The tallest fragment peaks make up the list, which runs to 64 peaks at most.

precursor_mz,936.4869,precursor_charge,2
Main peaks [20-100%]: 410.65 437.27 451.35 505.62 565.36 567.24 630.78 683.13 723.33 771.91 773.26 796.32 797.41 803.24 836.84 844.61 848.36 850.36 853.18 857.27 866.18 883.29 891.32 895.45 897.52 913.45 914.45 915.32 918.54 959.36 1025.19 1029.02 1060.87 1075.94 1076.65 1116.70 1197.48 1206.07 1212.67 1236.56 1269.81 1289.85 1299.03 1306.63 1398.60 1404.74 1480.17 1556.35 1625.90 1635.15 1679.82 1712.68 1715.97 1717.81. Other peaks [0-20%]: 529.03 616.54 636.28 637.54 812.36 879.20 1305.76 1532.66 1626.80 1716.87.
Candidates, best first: {"[+304.2071]-NFTETDFDFK[+304.2071]": "fairly high, 90%"}
Elemental formula: C74[13C]14H128N14[15N]4O26; Calculated monoisotopic mass: 1870.9598 Da; Explained intensity: 12%; Cleavages seen: 4 of 9; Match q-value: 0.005; Protein match: Dedicator of cytokinesis protein 3 (DOCK3, Q8IZD9)
Interpreted peaks: 451.35 = y1, 796.32 = b4, 797.41 = b4 M+1, 897.52 = b5, 1076.65 = y6, 1306.63 = y8, 1404.74 = b9-NH3

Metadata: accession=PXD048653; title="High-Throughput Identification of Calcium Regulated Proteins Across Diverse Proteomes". The analysed material came from Homo sapiens. The protein sample was treated with trypsin for digestion. Instrument: Orbitrap Eclipse; fragmentation: CID. MS2 resolution: low (0.5 m/z tolerance).